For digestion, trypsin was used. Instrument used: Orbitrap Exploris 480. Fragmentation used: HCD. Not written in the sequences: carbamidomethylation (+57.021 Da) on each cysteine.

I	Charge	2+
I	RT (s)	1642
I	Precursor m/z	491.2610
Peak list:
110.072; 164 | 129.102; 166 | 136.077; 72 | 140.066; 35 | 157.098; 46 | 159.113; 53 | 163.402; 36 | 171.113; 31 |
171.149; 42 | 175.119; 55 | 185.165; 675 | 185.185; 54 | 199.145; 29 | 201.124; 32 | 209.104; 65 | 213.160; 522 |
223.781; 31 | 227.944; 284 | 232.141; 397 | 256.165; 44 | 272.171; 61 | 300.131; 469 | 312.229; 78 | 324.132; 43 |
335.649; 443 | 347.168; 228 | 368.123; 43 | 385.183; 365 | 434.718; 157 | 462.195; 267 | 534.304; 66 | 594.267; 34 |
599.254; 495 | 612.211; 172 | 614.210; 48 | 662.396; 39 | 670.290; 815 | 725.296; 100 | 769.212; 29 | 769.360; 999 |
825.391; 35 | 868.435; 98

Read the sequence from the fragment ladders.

The precursor at m/z 491.2610, charge 2+, has a neutral mass of 980.507 Da.

y-ion series, C-terminus onward, starting at 19.018 (water plus a proton):
y1 175.119: +156.101 = R
y2 232.141: +57.022 = G
y3 347.168: +115.027 = D
y4 462.195: +115.027 = D
y5 599.254: +137.059 = H
y6 670.290: +71.036 = A
y7 769.360: +99.070 = V
y8 868.435: +99.075 = V
MH+ - last y ion: 113.08 = L/I

From the N-terminus, the b series, with one proton (1.007) as its origin:
b2 213.160: +212.153 = a gap (could be L/I + V, in either order)
b3 312.229: +99.069 = V

Peptide matched to the spectrum: LVVAHDDGR, computed mass 980.504 Da. Telling L from I takes more than these masses.

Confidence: 0.99
Fragment assignments: 769.360 y7 | 670.290 y6 | 185.165 a2 | 213.160 b2 | 599.254 y5 | 300.131 y5++ | 335.649 y6++ | 232.141 y2 | 385.183 y7++ | 462.195 y4 | 347.168 y3 | 110.072 immonium H | 434.718 y8++ | 868.435 y8 | 312.229 b3 | 209.104 internal AH | 175.119 y1 | 368.123 internal HDD | 324.132 internal AHD | 171.149 internal VV-CO | 171.113 internal VA | 199.145 internal VV